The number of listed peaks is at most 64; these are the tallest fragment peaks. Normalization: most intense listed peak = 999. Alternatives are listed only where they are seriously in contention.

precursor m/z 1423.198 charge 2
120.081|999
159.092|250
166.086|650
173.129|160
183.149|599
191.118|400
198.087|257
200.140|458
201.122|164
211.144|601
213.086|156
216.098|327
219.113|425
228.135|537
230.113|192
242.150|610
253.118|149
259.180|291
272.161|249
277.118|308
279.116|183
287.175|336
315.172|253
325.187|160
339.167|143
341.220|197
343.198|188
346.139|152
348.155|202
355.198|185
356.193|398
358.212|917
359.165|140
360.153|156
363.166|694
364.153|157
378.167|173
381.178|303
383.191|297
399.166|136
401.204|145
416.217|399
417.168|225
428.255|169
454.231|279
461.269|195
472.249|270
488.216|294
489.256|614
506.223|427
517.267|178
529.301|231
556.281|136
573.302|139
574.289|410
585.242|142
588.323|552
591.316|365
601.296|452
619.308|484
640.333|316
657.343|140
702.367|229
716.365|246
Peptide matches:
1. AFETGLPIFMVNSNTWQTSLNLQSF	fairly confident, 85%
Modified residues: none
Calculated monoisotopic mass: 2844.3793 Da
Share of listed intensity explained: 52%
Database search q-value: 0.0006
From protein: Phosphate acetyltransferase (pta, B4EZE0)
Taxon: Proteus mirabilis
Specificity: one end was not made by the enzyme
Matched peaks: 120.081 is immonium F; 159.092 is immonium W; 166.086 is y1; 191.118 is a2; 219.113 is b2; 253.118 is y2; 272.161 is TGL internal; 341.220 is LNL internal; 348.155 is b3; 356.193 is NLQ internal; 358.212 is PIF internal; 360.153 is FET-H2O internal; 363.166 is y3-H2O; 364.153 is y3-NH3; 378.167 is FET internal; 381.178 is y3; 401.204 is ETGL internal; 416.217 is TSLN internal; 488.216 is b5-H2O; 489.256 is PIFM internal; 506.223 is b5; 588.323 is PIFMV internal; 591.316 is a6; 601.296 is b6-H2O; 619.308 is b6; 702.367 is PIFMVN internal; 716.365 is b7

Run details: The study's record names Candida albicans and Proteus mirabilis HI4320. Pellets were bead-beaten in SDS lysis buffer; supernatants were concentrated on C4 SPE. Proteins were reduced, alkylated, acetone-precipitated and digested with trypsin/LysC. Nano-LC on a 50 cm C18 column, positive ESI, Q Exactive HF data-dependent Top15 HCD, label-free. Digestion was done with trypsin. The spectra were recorded on Q Exactive HF.